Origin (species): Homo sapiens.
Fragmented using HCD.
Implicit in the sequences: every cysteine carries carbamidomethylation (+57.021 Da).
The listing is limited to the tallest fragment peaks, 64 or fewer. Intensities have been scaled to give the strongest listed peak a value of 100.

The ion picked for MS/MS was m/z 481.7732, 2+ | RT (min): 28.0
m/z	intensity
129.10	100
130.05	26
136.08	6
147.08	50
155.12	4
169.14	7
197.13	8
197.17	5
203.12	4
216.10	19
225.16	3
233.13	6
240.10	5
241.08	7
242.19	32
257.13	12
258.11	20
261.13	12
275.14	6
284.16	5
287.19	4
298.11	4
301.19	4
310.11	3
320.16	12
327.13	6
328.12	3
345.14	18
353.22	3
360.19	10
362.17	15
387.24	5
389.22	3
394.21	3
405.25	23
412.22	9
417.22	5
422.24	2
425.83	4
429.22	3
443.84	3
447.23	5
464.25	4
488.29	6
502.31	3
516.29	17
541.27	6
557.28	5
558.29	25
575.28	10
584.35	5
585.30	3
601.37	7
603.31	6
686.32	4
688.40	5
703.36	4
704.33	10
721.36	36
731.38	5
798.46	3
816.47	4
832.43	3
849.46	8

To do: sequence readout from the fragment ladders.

The precursor at m/z 481.7732 with charge 2+ has a neutral mass of 961.532 Da.

y-ion ladder, read starting at the C-terminus, from H2O plus a proton (19.018):
y1 147.08: +128.06 = Q
y2 275.14: +128.06 = Q
y3 362.17: +87.03 = S
y5 558.29: +196.12 = a gap consistent with P + V
y6 721.36: +163.07 = Y
y7 849.46: +128.10 = K
What remains between the final y ion and the whole peptide (MH+)? 113.08 = L/I

The b ions, taken from the N-terminus, build up from a proton (1.007):
b2 242.19: +241.18 = a gap consistent with K + L/I
b3 405.25: +163.06 = Y
b4 502.31: +97.06 = P
b5 601.37: +99.06 = V
b6 688.40: +87.03 = S
b7 816.47: +128.07 = Q
From the final b ion to the whole peptide (MH+ minus water): 128.06 = Q

The spectrum is assigned to LKYPVSQQ, calculated mass 961.523 Da. Note that the steps do not separate L from I.

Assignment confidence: almost certain
Assigned peaks: 147.08 [y1] | 721.36 [y6] | 242.19 [b2] | 130.05 [y1-NH3] | 558.29 [y5] | 405.25 [b3] | 258.11 [y2-NH3] | 216.10 [int SQ] | 345.14 [y3-NH3] | 362.17 [y3] | 261.13 [int YP] | 257.13 [y2-H2O] | 360.19 [int YPV] | 704.33 [y6-NH3] | 412.22 [int PVSQ] | 849.46 [y7] | 197.13 [int PV] | 601.37 [b5] | 169.14 [int PV-CO] | 136.08 [imm. Y] | 488.29 [int KYPV] | 233.13 [int YP-CO] | 541.27 [y5-NH3] | 275.14 [y2] | 387.24 [b3-H2O] | 584.35 [b5-NH3] | 447.23 [int YPVS] | 284.16 [int PVS] | 688.40 [b6] | 816.47 [b7] | 301.19 [b5 2+] | 225.16 [b2-NH3] | 832.43 [y7-NH3] | 389.22 [int KYP] | 502.31 [b4] | 798.46 [b7-H2O]